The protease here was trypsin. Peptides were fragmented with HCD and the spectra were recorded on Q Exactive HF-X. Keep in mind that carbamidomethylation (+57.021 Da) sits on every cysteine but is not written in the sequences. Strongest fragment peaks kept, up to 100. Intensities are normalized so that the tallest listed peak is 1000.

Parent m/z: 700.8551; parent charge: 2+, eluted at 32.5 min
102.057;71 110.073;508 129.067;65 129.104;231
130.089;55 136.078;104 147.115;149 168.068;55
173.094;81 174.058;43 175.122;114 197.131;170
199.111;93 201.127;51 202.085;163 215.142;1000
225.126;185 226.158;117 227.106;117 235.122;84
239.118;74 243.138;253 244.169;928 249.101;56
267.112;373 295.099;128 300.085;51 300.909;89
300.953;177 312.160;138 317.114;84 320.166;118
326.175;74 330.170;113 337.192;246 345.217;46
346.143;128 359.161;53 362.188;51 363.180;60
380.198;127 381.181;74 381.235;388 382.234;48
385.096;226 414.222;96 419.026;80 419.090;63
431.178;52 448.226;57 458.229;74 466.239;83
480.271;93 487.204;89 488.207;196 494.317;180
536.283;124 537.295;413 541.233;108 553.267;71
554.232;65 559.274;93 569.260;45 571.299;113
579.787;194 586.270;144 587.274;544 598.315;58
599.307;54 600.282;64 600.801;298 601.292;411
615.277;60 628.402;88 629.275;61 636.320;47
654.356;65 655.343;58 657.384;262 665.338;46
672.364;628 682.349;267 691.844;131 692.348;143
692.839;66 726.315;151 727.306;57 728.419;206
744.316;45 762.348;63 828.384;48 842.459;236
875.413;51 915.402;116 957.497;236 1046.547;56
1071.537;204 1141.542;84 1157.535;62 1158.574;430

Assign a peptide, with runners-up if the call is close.
  ELSNDNAYIHPK (firm)

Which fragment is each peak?
147.115 [y1], 244.169 [y2], 381.235 [y3], 494.317 [y4], 657.384 [y5], 728.419 [y6], 842.459 [y7], 957.497 [y8], 1071.537 [y9], 1158.574 [y10], 579.787 [y10²⁺], 243.138 [b2], 330.170 [b3], 744.316 [b7], 1157.535 [b10], 129.104 [y1-H2O], 130.089 [y1-NH3], 226.158 [y2-H2O], 1141.542 [y10-NH3], 225.126 [b2-H2O], 312.160 [b3-H2O], 541.233 [b5-H2O], 726.315 [b7-H2O], 727.306 [b7-NH3], 102.057 [a1], 215.142 [a2], 691.844 [p-H2O²⁺], 692.348 [p-NH3²⁺], 317.114 [int SND], 414.222 [int YIH], 110.073 [immonium H], 136.078 [immonium Y]

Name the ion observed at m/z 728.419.
The ion y6 gives the peak at m/z 728.419; it corresponds to the last 6 residues (AYIHPK), charge 1+.

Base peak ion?
The annotation at m/z 215.142 is a2, which stands for the first 2 residues (EL), charge 1+, minus CO.

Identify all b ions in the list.
b2, b3, b7 and b10.

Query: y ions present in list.
y1, y2, y3, y4, y5, y6, y7, y8, y9 and y10.